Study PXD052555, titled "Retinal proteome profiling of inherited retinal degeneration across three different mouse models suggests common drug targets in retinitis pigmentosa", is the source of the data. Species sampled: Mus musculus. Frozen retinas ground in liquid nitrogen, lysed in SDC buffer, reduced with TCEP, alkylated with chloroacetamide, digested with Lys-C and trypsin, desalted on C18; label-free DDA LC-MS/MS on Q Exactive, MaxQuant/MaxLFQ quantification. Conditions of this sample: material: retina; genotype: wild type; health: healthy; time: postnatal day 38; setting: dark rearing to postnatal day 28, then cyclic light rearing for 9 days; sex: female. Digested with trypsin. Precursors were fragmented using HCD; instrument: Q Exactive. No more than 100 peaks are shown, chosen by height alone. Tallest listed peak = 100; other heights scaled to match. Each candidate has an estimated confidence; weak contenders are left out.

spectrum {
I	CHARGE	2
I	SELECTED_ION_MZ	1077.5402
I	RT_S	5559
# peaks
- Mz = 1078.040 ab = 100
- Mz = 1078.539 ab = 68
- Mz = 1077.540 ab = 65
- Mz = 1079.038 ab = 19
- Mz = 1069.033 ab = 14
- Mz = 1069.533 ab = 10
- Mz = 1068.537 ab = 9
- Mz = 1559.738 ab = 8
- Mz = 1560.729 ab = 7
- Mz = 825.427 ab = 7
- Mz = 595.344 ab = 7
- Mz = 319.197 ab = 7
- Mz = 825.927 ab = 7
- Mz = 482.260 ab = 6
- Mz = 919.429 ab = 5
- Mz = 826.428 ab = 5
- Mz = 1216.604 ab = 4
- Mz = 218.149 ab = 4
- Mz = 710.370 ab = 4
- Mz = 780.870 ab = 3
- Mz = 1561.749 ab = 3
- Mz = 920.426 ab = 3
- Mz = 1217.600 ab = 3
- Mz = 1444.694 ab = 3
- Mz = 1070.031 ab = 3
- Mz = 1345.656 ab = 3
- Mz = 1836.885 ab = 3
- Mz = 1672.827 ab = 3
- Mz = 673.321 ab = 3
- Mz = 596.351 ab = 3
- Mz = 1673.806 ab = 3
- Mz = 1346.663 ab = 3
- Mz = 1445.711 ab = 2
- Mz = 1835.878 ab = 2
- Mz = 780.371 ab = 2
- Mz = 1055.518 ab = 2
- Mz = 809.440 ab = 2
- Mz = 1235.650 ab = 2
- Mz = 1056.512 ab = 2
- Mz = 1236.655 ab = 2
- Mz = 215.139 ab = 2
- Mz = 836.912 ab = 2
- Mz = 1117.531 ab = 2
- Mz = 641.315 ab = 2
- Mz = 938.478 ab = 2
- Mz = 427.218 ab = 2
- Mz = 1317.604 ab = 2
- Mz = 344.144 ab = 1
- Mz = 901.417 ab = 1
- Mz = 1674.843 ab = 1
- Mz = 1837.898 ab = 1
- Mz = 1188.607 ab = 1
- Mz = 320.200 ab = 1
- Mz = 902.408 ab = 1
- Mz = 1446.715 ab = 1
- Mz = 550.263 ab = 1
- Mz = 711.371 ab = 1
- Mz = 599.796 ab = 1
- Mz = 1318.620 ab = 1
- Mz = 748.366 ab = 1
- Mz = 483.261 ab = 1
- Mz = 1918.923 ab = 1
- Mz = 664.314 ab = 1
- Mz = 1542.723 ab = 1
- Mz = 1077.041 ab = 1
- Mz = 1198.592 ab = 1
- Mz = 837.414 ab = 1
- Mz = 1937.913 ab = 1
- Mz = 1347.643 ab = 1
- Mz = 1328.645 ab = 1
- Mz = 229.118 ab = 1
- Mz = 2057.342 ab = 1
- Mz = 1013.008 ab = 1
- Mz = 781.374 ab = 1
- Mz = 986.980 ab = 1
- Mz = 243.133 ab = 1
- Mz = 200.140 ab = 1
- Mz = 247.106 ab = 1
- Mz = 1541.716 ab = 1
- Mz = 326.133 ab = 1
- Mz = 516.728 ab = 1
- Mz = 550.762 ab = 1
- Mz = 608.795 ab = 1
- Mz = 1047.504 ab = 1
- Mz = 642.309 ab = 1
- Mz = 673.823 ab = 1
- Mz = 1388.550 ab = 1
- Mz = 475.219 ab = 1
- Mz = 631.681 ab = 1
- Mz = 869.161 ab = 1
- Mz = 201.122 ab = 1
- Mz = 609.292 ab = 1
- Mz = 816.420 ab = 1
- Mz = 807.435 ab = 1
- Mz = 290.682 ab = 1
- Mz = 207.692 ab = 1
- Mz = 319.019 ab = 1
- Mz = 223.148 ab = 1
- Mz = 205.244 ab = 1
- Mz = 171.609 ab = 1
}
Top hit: EIFDSRGNPTVEVDLYTAK [confident]
Formula: C95H148N24O33 | Calculated mass: 2153.0641 Da | Matched intensity: 93%
Peak identities:
  1078.040 precursor²⁺ iso1
  1078.539 precursor²⁺ iso2
  1077.540 precursor²⁺
  1079.038 precursor²⁺ iso3
  1069.033 precursor-NH3²⁺
  1069.533 precursor-NH3²⁺ iso1
  1068.537 precursor-H2O²⁺
  1559.738 b14
  1560.729 b14 iso1
  825.427 y15²⁺
  595.344 y5
  319.197 y3
  825.927 y15²⁺ iso1
  482.260 y4
  919.429 b8
  826.428 y15²⁺ iso2
  1216.604 b11
  218.149 y2
  710.370 y6
  780.870 b14²⁺ iso1
  920.426 b8 iso1
  1217.600 b11 iso1
  1444.694 b13
  1070.031 precursor-NH3²⁺ iso2
  1345.656 b12
  1836.885 b16 iso1
  1672.827 b15
  673.321 b12²⁺
  596.351 y5 iso1
  1346.663 b12 iso1
  1835.878 b16
  780.371 b14²⁺
  809.440 y7
  1235.650 y11
  1236.655 y11 iso1
  215.139 a2
  836.912 b15²⁺
  1117.531 b10
  641.315 int. PTVEVD
  938.478 y8
  427.218 int. PTVE
  344.144 int. EVD
  901.417 b8-H2O
  1837.898 b16 iso2
  1188.607 a11
  320.200 y3 iso1
  902.408 b8-NH3
  550.263 b10-H2O²⁺
  711.371 y6 iso1
  599.796 b11-H2O²⁺
  748.366 b6
  483.261 y4 iso1
  1918.923 b17-H2O
  664.314 b12-H2O²⁺
  1542.723 b14-NH3
  1198.592 b11-H2O
  837.414 b15²⁺ iso1
  229.118 int. VE
  1013.008 y18²⁺
  781.374 b14²⁺ iso2
  243.133 b2
  200.140 y2-H2O
  1541.716 b14-H2O
  326.133 int. EVD-H2O
  550.762 b10-H2O²⁺ iso1
  608.795 b11²⁺
  673.823 b12²⁺ iso1
  201.122 y2-NH3
  609.292 b11²⁺ iso1
  816.420 y15-H2O²⁺